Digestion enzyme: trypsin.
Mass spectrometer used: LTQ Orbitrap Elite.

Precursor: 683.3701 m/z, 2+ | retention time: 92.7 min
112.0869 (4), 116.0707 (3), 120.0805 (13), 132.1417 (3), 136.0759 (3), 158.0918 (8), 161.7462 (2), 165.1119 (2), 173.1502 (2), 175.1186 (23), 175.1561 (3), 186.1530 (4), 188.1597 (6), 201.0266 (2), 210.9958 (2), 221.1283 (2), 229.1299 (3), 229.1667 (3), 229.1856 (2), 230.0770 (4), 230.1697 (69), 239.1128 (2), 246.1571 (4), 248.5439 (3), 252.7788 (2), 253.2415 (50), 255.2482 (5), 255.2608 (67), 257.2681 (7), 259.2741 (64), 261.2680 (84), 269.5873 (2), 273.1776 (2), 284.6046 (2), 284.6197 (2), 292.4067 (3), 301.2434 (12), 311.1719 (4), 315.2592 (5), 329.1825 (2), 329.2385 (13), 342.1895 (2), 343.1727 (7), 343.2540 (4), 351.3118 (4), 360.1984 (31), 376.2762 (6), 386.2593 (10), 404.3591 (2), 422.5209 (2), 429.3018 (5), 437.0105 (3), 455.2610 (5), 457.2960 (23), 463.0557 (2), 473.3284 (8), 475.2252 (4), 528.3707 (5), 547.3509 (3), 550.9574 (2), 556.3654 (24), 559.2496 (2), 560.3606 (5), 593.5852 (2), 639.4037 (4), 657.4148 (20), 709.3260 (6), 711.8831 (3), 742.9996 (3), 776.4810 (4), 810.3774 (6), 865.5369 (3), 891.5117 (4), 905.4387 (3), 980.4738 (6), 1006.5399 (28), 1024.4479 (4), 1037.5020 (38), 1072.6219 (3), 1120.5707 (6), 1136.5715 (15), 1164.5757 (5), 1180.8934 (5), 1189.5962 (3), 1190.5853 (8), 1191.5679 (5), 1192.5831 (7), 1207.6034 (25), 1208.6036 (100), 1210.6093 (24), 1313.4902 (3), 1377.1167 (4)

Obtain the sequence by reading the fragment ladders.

Precursor record: m/z 683.3701 | charge 2+ | neutral mass 1364.726 Da.

y series (read from the C-terminus; start 19.018, water plus a proton):
y1 175.1186: +156.1008 = R
y2 246.1571: +71.0385 = A
y3 360.1984: +114.0413 = N
y4 475.2252: +115.0268 = D
y6 709.3260: +234.1008 = a gap consistent with A + Y, or F + S, or H + P
y7 810.3774: +101.0514 = T
y9 980.4738: +170.0964 = a gap consistent with A + V, or G + L/I
y10 1037.5020: +57.0282 = G
The gap from the last y ion to the whole peptide (MH+) is 328.23, which corresponds to V with the terminal +229.16

b series, read from the N-terminus, beginning at a proton (1.007):
b1 329.2385: +328.2312 = V with the terminal +229.16
b2 386.2593: +57.0208 = G
b3 457.2960: +71.0367 = A
b4 556.3654: +99.0694 = V
b5 657.4148: +101.0494 = T
b7 891.5117: +234.0969 = a gap consistent with A + Y, or F + S, or H + P
b8 1006.5399: +115.0282 = D
From the last b ion up to MH+ less water: 341.18 = unidentified residues

The steps fix (tmt)-VGAVT[gap 234.0969]DNAR, where a mass stands for residues that they leave open.

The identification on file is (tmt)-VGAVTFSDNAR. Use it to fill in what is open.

234.0969 = FS (calculated 234.100)
Whole peptide: calculated 1364.725 Da, measured 1364.726.

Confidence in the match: near certain, 99%
Explained peaks:
230.1697	whole tag
1037.5020	y10
360.1984	y3
1006.5399	b8
556.3654	b4
457.2960	b3
175.1186	y1
657.4148	b5
120.0805	immonium F
329.2385	b1
301.2434	a1
386.2593	b2
158.0918	y1-NH3
343.1727	y3-NH3
709.3260	y6
980.4738	y9
810.3774	y7
429.3018	a3
528.3707	a4
246.1571	y2
891.5117	b7
639.4037	b5-H2O
112.0869	immonium R-NH3
475.2252	y4
229.1299	y2-NH3
329.1825	internal-GAVT
342.1895	y3-H2O